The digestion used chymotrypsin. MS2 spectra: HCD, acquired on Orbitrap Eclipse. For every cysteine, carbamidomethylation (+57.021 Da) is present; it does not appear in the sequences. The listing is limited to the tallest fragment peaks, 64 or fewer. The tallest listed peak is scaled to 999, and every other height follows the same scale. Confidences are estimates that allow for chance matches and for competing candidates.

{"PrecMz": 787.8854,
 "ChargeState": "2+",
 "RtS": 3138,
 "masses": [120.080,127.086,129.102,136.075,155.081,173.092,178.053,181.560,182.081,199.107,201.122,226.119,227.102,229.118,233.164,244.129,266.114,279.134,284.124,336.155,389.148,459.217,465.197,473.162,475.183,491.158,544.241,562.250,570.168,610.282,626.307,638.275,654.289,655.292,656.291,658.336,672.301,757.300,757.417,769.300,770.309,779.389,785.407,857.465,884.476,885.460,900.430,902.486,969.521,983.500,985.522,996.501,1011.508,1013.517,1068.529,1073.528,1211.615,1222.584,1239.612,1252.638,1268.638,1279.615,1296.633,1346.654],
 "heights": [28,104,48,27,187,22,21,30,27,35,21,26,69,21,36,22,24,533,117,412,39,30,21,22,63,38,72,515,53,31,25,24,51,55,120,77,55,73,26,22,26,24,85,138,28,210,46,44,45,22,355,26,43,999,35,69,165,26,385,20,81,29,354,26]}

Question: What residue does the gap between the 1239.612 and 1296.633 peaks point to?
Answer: The step is 57.021; glycine (G) has residue mass 57.021 and matches it.

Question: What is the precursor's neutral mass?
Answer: Evaluating 2 × (m/z − 1.00728) gives 1573.756 Da.

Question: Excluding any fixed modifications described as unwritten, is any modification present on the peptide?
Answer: No, there is none to report.

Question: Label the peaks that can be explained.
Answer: 182.081: y1; 279.134: y2; 336.155: y3; 465.197: y4; 562.250: y5; 1073.528: y9; 1346.654: y11; 229.118: b2; 389.148: b3; 658.336: b5; 885.460: b7; 1013.517: b8; 1239.612: b10; 1296.633: b11; 544.241: y5-H2O; 672.301: y6-H2O; 1222.584: b10-NH3; 1279.615: b11-NH3; 201.122: a2; 857.465: a7; 985.522: a8; 1211.615: a10; 1268.638: a11; 127.086: int. GP-CO; 155.081: int. GP; 199.107: int. PE-CO; 226.119: int. QP; 227.102: int. PE; 266.114: int. PEG-H2O; 284.124: int. PEG; 136.075: immonium Y

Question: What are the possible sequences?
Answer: IDCIRQVQPEGPY
Reliability: confident

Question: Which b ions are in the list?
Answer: b2, b3, b5, b7, b8, b10 and b11.

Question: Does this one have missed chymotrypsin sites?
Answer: None present.

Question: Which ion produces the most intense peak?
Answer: m/z 1013.517 corresponds to b8, i.e. the first 8 residues (IDCIRQVQ), charge 1+.